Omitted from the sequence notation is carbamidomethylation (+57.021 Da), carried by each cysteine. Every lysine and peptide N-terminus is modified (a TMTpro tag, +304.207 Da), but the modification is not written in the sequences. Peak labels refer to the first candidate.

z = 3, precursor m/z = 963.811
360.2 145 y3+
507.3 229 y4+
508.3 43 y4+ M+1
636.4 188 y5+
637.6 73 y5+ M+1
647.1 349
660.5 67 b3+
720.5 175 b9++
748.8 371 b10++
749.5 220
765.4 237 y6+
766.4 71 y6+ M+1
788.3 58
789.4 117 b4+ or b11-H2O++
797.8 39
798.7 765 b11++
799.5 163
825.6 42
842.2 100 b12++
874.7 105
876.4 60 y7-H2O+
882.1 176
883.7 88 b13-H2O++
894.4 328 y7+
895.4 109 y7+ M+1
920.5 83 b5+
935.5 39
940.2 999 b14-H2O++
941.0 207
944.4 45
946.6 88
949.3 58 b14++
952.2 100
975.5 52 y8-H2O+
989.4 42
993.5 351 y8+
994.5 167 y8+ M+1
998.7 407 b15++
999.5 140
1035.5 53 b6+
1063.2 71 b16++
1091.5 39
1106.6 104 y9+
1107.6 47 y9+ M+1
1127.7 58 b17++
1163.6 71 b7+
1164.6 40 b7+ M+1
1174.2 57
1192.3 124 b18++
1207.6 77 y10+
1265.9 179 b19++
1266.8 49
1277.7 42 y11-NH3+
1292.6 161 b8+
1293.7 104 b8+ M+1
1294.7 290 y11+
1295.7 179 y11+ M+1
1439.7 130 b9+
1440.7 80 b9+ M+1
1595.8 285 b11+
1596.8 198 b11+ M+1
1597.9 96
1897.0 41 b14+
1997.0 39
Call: LLEEMDQEFGVSTLVEEEFGQR
Certainty: confident
Modifications: only the fixed ones; Elemental formula: C120[13C]7H198N28[15N]2O44S; Backbone bonds with an ion: 16 of 21; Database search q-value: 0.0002; Protein: U4/U6.U5 tri-snRNP-associated protein 1 (SART1, O43290); Location: 223-244; Organism: Homo sapiens; Precursor neutral mass: 2888.411 Da

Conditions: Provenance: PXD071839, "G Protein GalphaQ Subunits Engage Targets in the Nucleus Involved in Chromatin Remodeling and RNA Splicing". Taxon: Homo sapiens. Conditions of this sample: strain: HEK293A; material: cells; extract: streptavidin pulldown of biotinylated proteins; multiplexed conditions: Galphaq(Q209L)-TurboID, Galphaq(wild type)-TurboID, TurboID-CaaX control. Protein cleavage by trypsin. Acquisition details: instrument Orbitrap Fusion, fragmentation CID. The fragment scans are low resolution (about ±0.5 m/z).